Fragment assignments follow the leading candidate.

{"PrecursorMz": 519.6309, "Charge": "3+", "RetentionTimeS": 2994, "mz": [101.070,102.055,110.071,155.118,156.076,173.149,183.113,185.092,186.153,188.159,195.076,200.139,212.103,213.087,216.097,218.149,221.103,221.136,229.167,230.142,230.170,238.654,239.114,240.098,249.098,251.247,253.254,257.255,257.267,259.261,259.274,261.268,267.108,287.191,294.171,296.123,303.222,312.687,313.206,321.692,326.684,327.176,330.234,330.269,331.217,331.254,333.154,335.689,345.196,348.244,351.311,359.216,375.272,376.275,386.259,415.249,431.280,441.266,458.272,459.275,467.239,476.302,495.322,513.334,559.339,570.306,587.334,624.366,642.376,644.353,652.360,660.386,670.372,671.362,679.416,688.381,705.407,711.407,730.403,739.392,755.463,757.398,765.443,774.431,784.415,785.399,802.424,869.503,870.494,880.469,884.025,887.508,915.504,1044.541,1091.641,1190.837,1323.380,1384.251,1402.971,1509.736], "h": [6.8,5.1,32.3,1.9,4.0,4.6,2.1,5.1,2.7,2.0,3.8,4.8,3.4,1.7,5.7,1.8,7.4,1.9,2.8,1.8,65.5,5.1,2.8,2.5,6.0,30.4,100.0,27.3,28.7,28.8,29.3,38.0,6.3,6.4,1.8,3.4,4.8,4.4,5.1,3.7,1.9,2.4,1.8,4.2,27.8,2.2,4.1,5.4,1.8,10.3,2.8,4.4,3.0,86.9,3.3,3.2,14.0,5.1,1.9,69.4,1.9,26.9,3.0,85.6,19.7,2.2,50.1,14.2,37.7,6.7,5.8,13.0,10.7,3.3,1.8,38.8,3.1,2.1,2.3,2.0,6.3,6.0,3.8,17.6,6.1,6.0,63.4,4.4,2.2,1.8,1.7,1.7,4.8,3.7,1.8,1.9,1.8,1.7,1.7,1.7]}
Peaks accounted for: y1 at 376.275 | y2 at 513.334 | b2 at 459.275 | cleaved tag at 230.170 | b5 at 802.424 | b3 at 587.334 | b4 at 688.381 | y3 at 642.376 | imm. H at 110.071 | b1 at 331.217 | a3 at 559.339 | a5 at 774.431 | y3-H2O at 624.366 | a2 at 431.280 | a4 at 660.386 | b4-H2O at 670.372 | imm. Q at 101.070 | int. EH at 267.108 | y4 at 755.463 | b5-H2O at 784.415 | int. EH-H2O at 249.098 | b5-NH3 at 785.399 | int. TN at 216.097 | imm. E at 102.055 | b2-H2O at 441.266 | b6 at 915.504 | a1 at 303.222 | y5 at 869.503 | y3-H2O++ at 312.687 | y3++ at 321.692 | b7 at 1044.541 | b4-NH3 at 671.362 | y2-H2O at 495.322 | int. EH-CO at 239.114 | b3-NH3 at 570.306 | a6 at 887.508
Leading candidate: [TMT6plex]-TQQTNIEHK[TMT6plex] (99%)
Modifications: a TMT 6/10/11-plex tag on the N-terminus and a TMT 6/10/11-plex tag on K9 | Molecular formula: C61[13C]8H115N17[15N]2O21 | Calculated monoisotopic mass: 1555.8724 Da | Precursor mass error: -1.0 ppm | Intensity explained: 60% | Protein match: 40S ribosomal protein S7 (MGAL_10B002301, A0A8B6BRR2) | Protein positions: 166-174 | Taxon: Mytilus galloprovincialis | Observed mass: 1555.871 Da

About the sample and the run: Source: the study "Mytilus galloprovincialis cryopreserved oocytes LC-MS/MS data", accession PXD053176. Origin (species): Mytilus galloprovincialis. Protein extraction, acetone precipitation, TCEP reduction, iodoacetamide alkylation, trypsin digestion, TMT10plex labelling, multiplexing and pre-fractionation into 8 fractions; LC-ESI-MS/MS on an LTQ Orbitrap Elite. Experimental condition: material: oocytes; multiplexed conditions: seawater control, DMSO 1.5 M, ethylene glycol 1.5 M, each cryoprotectant with flash freezing or monitored slow freezing; fraction: 4. Digest: trypsin. Analysis was carried out on LTQ Orbitrap Elite.